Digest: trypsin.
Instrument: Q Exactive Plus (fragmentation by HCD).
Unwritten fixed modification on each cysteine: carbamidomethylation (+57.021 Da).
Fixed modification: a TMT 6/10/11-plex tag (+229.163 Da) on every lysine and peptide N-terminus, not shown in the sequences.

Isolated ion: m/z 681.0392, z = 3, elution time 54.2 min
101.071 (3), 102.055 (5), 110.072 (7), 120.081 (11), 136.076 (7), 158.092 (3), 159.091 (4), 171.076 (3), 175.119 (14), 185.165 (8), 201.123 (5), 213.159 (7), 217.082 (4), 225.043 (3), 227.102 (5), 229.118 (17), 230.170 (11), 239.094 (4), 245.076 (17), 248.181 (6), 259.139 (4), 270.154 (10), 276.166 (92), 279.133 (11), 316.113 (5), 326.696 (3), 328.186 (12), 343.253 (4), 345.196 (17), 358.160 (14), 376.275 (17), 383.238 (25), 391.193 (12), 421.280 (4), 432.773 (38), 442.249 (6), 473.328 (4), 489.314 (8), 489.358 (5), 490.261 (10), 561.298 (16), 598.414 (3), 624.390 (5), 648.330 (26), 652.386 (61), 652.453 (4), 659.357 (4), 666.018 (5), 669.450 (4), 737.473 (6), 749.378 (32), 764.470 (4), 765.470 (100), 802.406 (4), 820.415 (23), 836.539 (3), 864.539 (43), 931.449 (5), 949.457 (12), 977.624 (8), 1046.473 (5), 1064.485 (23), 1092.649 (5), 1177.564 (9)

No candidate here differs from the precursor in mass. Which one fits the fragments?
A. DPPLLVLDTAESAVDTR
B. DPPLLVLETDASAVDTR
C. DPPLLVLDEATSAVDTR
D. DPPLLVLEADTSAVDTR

C, namely DPPLLVLDEATSAVDTR.

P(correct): 99%
Peak annotations:
- 102.055: imm. E
- 158.092: y1-NH3
- 175.119: y1
- 185.165: int LV-CO
- 201.123: int LD-CO
- 213.159: int LV
- 217.082: int DT
- 229.118: int LD
- 230.170: intact tag
- 245.076: int DE
- 259.139: y2-NH3
- 276.166: y2
- 316.113: int DEA
- 328.186: int VLD
- 345.196: b1
- 358.160: int LDE
- 391.193: y3
- 421.280: int PPLL
- 442.249: b2
- 490.261: y4
- 561.298: y5
- 624.390: a4
- 648.330: y6
- 652.386: b4
- 737.473: a5
- 749.378: y7
- 765.470: b5
- 802.406: y8-H2O
- 820.415: y8
- 836.539: a6
- 864.539: b6
- 931.449: y9-H2O
- 949.457: y9
- 977.624: b7
- 1046.473: y10-H2O
- 1064.485: y10
- 1092.649: b8
- 1177.564: y11